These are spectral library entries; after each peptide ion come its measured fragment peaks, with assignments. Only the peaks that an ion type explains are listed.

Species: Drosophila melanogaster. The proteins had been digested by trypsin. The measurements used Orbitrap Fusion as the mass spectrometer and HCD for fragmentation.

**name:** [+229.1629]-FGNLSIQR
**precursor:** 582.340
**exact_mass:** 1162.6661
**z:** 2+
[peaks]
(120.081, 71) "imm F"
(158.092, 103) "y1-17"
(173.128, 59) "int(LS-28)"
(175.119, 747) "y1"
(183.113, 26) "int(LS-18)"
(201.123, 56) "int(LS)"
(230.170, 979) "intact tag"
(242.150, 52) "int(IQ)"
(285.155, 26) "int(GNL)"
(286.151, 262) "y2-17"
(303.177, 97) "y2"
(349.243, 170) "a1"
(377.238, 183) "b1"
(399.234, 52) "y3-17"
(416.261, 57) "y3"
(434.259, 109) "b2"
(503.294, 97) "y4"
(520.308, 76) "a3"
(548.302, 574) "b3"
(573.334, 95) "precursor-18^2+"
(573.827, 71) "precursor-17^2+"
(616.377, 83) "y5"
(633.391, 204) "a4"
(661.386, 481) "b4"
(713.393, 49) "y6-17"
(720.424, 162) "a5"
(748.418, 1000) "b5"
(787.441, 393) "y7"
(833.507, 157) "a6"
(843.492, 89) "b6-18"
(861.502, 238) "b6"
(961.568, 35) "a7"
(989.563, 66) "b7"
Reliability: 0.99

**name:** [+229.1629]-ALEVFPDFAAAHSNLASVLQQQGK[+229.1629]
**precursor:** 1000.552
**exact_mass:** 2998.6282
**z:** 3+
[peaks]
(120.081, 199) "imm F"
(181.108, 20) "int(AH-28)"
(197.103, 16) "int(HS-28)"
(202.082, 15) "int(SN)"
(209.103, 88) "int(AH)"
(213.087, 137) "int(PD)"
(219.112, 17) "int(FA)"
(225.098, 78) "int(HS)"
(230.170, 380) "intact tag"
(242.149, 14) "int(LQ)"
(243.133, 14) "int(LE)"
(273.212, 64) "a1"
(280.139, 16) "int(AAH)"
(296.135, 39) "int(AHS)"
(301.207, 201) "b1"
(321.129, 17) "int(HSN-18)"
(339.140, 48) "int(HSN)"
(360.154, 109) "int(FPD)"
(376.275, 159) "y1"
(386.296, 51) "a2"
(414.291, 159) "b2"
(431.192, 39) "int(PDFA)"
(433.296, 267) "y2"
(452.224, 60) "int(HSNL)"
(502.228, 56) "int(PDFAA)"
(515.339, 72) "a3"
(543.333, 477) "b3"
(561.355, 299) "y3"
(573.266, 21) "int(PDFAAA)"
(614.406, 64) "a4"
(642.401, 649) "b4"
(671.402, 43) "y4-18"
(672.386, 98) "y4-17"
(689.413, 240) "y4"
(749.897, 43) "b12^2+"
(750.399, 66) "b12^2+ isotope"
(761.475, 99) "a5"
(771.460, 18) "b5-18"
(784.408, 74) "b13-18^2+"
(789.470, 1000) "b5"
(793.411, 71) "b13^2+"
(793.914, 90) "b13^2+ isotope"
(800.444, 100) "y5-17"
(817.472, 255) "y5"
(841.428, 83) "b14-18^2+"
(841.930, 102) "b14-18^2+ isotope"
(850.436, 95) "b14^2+"
(897.970, 24) "b15-18^2+"
(906.975, 77) "b15^2+"
(913.530, 19) "y6-17"
(930.555, 297) "y6"
(942.497, 63) "b16^2+"
(977.003, 37) "b17-18^2+"
(977.506, 50) "b17-17^2+"
(1026.540, 24) "b18-18^2+"
(1029.623, 148) "y7"
(1098.642, 17) "y8-18"
(1099.627, 16) "y8-17"
(1116.654, 257) "y8"
(1148.616, 152) "b8"
(1187.692, 217) "y9"
(1219.654, 160) "b9"
(1290.689, 203) "b10"
(1300.777, 42) "y10"
(1361.727, 251) "b11"
(1414.823, 84) "y11"
(1501.849, 85) "y12"
Reliability: 0.99